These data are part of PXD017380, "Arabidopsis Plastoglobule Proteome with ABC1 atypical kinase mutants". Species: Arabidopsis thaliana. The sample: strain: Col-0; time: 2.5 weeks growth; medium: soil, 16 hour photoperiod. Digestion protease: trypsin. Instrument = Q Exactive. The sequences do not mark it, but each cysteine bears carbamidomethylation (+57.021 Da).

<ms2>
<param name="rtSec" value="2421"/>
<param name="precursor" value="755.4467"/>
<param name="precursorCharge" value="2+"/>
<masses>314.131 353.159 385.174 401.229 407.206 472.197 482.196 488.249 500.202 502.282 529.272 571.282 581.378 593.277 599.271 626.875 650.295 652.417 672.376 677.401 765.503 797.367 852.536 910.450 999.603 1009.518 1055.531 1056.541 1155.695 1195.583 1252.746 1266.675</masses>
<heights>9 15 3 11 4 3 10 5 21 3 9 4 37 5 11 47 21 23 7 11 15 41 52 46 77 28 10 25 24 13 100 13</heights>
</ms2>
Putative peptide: GVTPK(+27.99)FSLAPLVPR
Probability: 0.90
PTMs: formylation on K5
Formula: C71H116N18O18
Theoretical neutral mass: 1508.8715 Da
Precursor error: +4.9 ppm
Matched intensity: 57%
Cleavages seen: 8 of 13
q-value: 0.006
Neutral mass: 1508.879 Da
Fragment assignments: 581.378 (y5), 652.417 (y6), 765.503 (y7), 852.536 (y8), 999.603 (y9), 1155.695 (y10), 1252.746 (y11), 626.875 (y11++), 677.401 (y12++), 488.249 (internal PK(+27.99)FS), 672.376 (internal PK(+27.99)FSLA)